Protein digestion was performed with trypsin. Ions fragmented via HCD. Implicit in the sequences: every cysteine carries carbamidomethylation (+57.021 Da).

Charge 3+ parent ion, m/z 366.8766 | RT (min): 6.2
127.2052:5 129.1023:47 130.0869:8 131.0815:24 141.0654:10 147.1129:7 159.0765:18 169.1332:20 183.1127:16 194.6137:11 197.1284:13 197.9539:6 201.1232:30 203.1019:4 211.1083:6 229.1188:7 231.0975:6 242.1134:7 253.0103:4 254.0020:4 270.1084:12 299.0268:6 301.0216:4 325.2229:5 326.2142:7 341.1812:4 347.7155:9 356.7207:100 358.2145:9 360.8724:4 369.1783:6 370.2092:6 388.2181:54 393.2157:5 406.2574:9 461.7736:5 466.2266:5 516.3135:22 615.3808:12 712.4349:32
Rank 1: GTEVPVKPGSK (99%)
Molecular formula: C48H83N13O16
Calculated mass: 1097.6081 Da
Error: -0.1 ppm
Matched intensity: 88%
Bond coverage: 7 of 10
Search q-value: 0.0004
Specificity: one end was not made by the enzyme
Order not fixed by the main ion series: G1-T2, P8-S10
Interpreted peaks: y7++ (356.72) | y4 (388.22) | y1-H2O (129.10) | y7 (712.43) | internal-EV-CO (201.12) | a2 (131.08) | y5 (516.31) | internal-VP-CO (169.13) | b2 (159.08) | internal-VP (197.13) | b3-H2O (270.11) | y6 (615.38) | y4++ (194.61) | b2-H2O (141.07) | y8++ (406.26) | y7-H2O++ (347.72) | y1-NH3 (130.09) | y1 (147.11) | internal-PGS (242.11) | internal-EV (229.12) | b4-H2O (369.18) | y4-H2O (370.21) | internal-EV-H2O (211.11) | internal-TE (231.10) | y9-H2O++ (461.77) | internal-PVK (325.22) | b5-H2O (466.23) | precursor-H2O+++ (360.87) | internal-TE-CO (203.10)